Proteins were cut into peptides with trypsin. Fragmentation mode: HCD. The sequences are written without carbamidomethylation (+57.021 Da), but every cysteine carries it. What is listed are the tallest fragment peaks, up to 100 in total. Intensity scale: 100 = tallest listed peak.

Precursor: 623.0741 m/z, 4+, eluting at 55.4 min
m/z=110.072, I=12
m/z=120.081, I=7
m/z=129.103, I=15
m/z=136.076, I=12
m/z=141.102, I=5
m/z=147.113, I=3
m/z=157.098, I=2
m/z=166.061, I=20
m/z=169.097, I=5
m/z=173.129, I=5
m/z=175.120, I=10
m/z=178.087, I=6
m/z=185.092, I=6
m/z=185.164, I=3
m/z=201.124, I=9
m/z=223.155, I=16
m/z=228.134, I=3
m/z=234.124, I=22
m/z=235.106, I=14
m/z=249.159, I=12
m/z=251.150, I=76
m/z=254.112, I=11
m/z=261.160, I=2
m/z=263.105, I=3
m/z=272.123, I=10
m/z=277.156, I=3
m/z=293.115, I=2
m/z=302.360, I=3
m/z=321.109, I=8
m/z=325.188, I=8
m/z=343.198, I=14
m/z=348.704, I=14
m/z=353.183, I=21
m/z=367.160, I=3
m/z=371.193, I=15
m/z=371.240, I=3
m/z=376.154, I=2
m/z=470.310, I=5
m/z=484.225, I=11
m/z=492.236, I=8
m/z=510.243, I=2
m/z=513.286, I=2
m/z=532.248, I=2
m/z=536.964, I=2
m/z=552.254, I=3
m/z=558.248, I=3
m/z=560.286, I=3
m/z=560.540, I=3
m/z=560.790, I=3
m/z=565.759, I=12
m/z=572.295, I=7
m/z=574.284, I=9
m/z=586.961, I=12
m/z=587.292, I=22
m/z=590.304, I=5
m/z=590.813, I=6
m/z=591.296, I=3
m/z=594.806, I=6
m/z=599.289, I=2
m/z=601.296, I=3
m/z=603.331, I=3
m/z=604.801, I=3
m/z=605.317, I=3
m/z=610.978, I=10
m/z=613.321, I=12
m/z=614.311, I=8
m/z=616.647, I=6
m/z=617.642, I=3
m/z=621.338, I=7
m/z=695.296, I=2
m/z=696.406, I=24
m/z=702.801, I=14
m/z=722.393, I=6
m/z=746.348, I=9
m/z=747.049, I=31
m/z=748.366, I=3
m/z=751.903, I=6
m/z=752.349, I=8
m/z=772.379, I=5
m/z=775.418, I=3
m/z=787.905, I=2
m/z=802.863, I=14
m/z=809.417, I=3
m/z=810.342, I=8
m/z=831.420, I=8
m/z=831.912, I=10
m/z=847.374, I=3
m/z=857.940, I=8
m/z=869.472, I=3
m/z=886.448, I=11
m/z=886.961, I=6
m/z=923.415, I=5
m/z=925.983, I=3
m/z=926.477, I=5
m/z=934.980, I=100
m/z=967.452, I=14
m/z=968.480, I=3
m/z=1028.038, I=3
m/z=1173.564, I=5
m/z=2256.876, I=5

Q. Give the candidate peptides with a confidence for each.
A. LHPSSVPGPDFSKDNSKPEVPVR, 99%

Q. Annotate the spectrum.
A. y17^2 (934.98), b2 (251.15), y21^3 (747.05), y6 (696.41), a2 (223.16), internal PSSV (371.19), y6^2 (348.70), internal FS (235.11), immonium H (110.07), y16^2 (886.45), internal PSS-H2O (254.11), internal PSS (272.12), y1 (175.12), y15^2 (857.94), immonium F (120.08), b6 (621.34), y15^3 (572.30), y22^4 (594.81), y13^2 (751.90), internal PS (185.09), y4 (470.31), y17-NH3^2 (926.48), y3 (371.24), y21^4 M+1 (560.79), b6-H2O (603.33), internal PGPD (367.16), y17-H2O^2 (925.98), y21^4 (560.54), internal DF (263.11), y16^3 (591.30), y19^2 (1028.04), b8 (775.42), y14^2 (809.42), y9^2 (513.29), internal PS-CO (157.10)